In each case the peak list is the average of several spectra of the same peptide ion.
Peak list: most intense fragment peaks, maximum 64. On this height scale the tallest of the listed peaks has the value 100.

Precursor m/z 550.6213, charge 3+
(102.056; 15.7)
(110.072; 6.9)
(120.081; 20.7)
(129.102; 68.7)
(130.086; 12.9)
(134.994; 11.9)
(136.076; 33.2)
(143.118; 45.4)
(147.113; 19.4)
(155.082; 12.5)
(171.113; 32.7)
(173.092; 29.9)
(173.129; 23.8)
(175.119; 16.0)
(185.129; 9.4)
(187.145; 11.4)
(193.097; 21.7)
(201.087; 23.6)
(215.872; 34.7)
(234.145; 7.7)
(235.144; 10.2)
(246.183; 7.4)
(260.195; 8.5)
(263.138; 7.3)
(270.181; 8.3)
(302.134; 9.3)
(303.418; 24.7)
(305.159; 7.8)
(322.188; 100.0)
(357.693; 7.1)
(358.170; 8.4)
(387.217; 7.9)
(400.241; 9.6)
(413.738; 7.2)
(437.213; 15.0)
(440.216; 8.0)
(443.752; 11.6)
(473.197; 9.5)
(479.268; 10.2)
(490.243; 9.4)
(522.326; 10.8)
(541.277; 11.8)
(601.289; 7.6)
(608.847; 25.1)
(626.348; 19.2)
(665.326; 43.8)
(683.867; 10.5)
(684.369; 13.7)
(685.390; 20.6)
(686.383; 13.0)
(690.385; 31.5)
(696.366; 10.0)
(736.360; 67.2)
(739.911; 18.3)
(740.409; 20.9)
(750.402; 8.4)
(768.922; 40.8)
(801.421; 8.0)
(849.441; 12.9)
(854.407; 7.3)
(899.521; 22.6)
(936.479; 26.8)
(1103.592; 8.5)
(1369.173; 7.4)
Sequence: GGKDDKLSLADIDFR
Conf.: almost certain, 99%
Elemental formula: C71H116N20O25 | Monoisotopic mass: 1648.8420 Da | Cleavages seen: 10 of 14 | Residues whose order the peaks leave open: G1-D4, D11-I12
Fragment ions: y1 = 175.119 | y2 = 322.188 | y3 = 437.213 | y5 = 665.326 | y6 = 736.360 | y7 = 849.441 | y8 = 936.479 | b4 = 358.170 | b5 = 473.197 | b6 = 601.289 | b7²⁺ = 357.693 | b8 = 801.421 | y2-NH3 = 305.159 | b7-H2O = 696.366 | F immonium = 120.081

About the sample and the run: Source organism: Escherichia coli. MS/MS fragmentation: HCD.